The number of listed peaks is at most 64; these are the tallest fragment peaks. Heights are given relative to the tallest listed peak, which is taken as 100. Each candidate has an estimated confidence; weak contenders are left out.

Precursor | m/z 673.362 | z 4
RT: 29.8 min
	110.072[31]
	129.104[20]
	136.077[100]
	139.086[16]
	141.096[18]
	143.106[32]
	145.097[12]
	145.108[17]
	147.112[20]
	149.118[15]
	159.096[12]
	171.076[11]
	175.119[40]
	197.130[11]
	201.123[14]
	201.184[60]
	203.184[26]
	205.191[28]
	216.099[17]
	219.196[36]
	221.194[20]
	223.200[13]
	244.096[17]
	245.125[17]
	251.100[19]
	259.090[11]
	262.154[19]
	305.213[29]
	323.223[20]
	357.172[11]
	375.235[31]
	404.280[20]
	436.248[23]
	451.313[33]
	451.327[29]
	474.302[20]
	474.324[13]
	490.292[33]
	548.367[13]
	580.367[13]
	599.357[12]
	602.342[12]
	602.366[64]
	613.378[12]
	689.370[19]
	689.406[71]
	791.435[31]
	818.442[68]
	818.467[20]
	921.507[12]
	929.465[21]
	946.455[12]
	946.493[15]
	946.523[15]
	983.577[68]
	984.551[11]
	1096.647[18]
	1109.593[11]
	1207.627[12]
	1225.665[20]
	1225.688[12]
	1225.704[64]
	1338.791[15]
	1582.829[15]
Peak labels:
ion	m/z
imm. Y	136.077
y(1)	175.119
internal-LS	201.123
internal-SGA	216.099
y(2)-17	245.125
y(2)	262.154
tag ion	305.213
y(3)	375.235
b(1)	436.248
y(4)	474.302
y(6)	602.366
y(7)	689.406
b(8)^2	791.435
y(8)	818.442
y(9)-17	929.465
y(9)	946.493
b(3)	983.577
b(4)	1096.647
b(5)	1225.704
b(6)	1338.791
Peptide: (itraq8)-MK(itraq8)DLEIQDYQESGAVLSR, very strong
Mods: an iTRAQ 8-plex tag on the N-terminus and an iTRAQ 8-plex tag on K2; Chemical formula: C102[13C]14H192N30[15N]2O38S; Calculated mass: 2689.4206 Da; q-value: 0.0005; Order taken from the database: K2-D3, Q7-D8, G13-A14

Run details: The sample is from Felis catus. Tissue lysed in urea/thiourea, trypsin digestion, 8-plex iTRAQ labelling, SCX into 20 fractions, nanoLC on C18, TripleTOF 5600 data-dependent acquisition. Conditions of this sample: time: 7 days post-infection. Enzyme used for proteolysis: trypsin. Source instrument: TripleTOF 5600.